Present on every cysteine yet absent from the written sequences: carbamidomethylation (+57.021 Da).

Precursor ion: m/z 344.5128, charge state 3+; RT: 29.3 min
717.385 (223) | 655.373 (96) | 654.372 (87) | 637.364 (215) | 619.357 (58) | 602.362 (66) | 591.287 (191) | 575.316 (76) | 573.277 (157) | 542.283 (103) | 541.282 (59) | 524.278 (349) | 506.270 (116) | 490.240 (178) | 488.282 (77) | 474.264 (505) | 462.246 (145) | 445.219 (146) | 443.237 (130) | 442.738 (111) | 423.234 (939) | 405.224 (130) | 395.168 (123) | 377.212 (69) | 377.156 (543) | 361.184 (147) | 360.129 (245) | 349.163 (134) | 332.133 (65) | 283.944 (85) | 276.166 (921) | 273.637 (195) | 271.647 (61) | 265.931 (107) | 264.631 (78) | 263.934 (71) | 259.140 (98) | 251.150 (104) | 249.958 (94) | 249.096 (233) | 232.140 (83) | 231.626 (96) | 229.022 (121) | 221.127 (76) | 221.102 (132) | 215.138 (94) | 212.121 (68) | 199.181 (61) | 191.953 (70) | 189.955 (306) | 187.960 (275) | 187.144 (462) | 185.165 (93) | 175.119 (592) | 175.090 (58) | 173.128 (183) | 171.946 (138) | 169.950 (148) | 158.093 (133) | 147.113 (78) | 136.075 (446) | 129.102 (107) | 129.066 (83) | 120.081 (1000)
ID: EQHLTFTR (prob. 99%)
Precursor mass error: -2.9 ppm
Matched intensity: 53%
From protein: Ankyrin-3 (ANK3, Q12955)
Residues: 946-953
Species: Homo sapiens
Observed mass: 1030.517 Da
Order not fixed by the main ion series: E1-H3
Ions assigned: F immonium 120.081; y1-NH3 158.093; y1 175.119; internal LT-CO 187.144; y3²⁺ 212.121; internal LT 215.138; internal HL 251.150; y2-NH3 259.140; y2 276.166; b3-H2O 377.156; b3 395.168; y3-H2O 405.224; y3 423.234; y7-H2O²⁺ 442.738; y7-NH3²⁺ 443.237; b4-H2O 490.240; y4-H2O 506.270; y4 524.278; b5-H2O 591.287; y5-H2O 619.357; y5 637.364

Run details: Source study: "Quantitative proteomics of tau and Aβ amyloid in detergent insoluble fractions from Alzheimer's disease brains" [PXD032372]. Species of origin: Homo sapiens. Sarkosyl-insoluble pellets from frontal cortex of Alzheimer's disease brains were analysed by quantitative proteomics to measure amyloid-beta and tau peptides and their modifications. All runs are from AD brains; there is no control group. The sample: material: frontal cortex; clinical group: Alzheimer's disease. Proteins were subjected to digestion with trypsin. The instrument in this experiment was Orbitrap Eclipse; ions were fragmented by HCD.